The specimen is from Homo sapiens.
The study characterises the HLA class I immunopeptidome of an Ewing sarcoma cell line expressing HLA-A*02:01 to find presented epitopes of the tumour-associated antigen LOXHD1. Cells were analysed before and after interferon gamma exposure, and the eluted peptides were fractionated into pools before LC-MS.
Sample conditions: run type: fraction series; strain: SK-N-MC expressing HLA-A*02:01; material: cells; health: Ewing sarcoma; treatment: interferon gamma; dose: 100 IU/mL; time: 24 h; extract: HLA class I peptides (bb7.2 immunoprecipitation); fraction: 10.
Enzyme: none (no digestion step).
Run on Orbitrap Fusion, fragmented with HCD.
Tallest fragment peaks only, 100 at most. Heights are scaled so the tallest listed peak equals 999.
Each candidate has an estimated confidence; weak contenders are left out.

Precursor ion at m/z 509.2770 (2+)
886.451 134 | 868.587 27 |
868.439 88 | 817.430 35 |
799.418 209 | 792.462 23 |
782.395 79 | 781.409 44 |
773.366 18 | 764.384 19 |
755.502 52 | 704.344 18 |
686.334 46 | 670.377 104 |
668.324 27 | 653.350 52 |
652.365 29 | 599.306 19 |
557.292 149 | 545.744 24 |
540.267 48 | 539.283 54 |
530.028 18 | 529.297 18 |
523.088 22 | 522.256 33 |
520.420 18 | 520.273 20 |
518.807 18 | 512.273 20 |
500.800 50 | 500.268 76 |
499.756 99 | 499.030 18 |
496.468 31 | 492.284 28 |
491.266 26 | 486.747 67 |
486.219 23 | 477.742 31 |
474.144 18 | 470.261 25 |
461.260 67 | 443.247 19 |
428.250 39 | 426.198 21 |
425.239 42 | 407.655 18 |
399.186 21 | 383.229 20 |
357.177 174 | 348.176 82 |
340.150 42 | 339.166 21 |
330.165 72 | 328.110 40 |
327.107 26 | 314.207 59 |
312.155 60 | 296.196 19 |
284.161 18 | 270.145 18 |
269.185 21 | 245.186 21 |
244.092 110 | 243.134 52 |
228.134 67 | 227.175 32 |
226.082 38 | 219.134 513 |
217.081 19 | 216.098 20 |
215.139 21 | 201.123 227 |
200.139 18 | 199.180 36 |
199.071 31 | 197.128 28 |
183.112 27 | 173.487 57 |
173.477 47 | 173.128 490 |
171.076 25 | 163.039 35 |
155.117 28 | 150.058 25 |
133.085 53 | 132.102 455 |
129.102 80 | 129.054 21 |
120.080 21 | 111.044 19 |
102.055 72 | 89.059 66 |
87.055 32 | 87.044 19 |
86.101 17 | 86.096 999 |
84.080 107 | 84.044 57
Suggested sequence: SLLNEIESI (prob. 99%)
Modified residues: none; Calculated mass: 1016.5390 Da; Precursor mass error: +0.4 ppm; Explained intensity: 75%; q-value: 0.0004; Protein match: Paired amphipathic helix protein Sin3a (SIN3A, Q96ST3); Order not fixed by the main ion series: S1-L2
Ions assigned:
  86.096 imm(L/I)
  219.134 y2
  173.128 a2
  132.102 y1
  201.123 b2
  799.418 b7
  357.177 internal LNE
  557.292 b5
  886.451 b8
  244.092 internal NE
  670.377 b6
  868.439 b8-H2O
  348.176 y3
  782.395 b7-NH3
  500.268 p-H2O++
  330.165 y3-H2O
  102.055 imm(E)
  228.134 internal LN
  461.260 y4
  314.207 b3
  84.044 imm(E-H2O)
  539.283 b5-H2O
  243.134 internal EI
  653.350 b6-NH3
  540.267 b5-NH3
  686.334 y6-H2O
  781.409 b7-H2O
  428.250 b4
  226.082 internal NE-H2O
  199.180 internal LL-CO
  817.430 y7
  227.175 internal LL
  87.055 imm(N)
  199.071 internal ES-H2O
  652.365 b6-H2O
  183.112 b2-H2O
  470.261 internal LLNE
  486.219 internal NEIE
  215.139 internal EI-CO
  339.166 internal LNE-H2O
  216.098 internal NE-CO
  296.196 b3-H2O
  217.081 internal ES
  443.247 y4-H2O
  200.139 internal LN-CO
  704.344 y6
  529.297 a5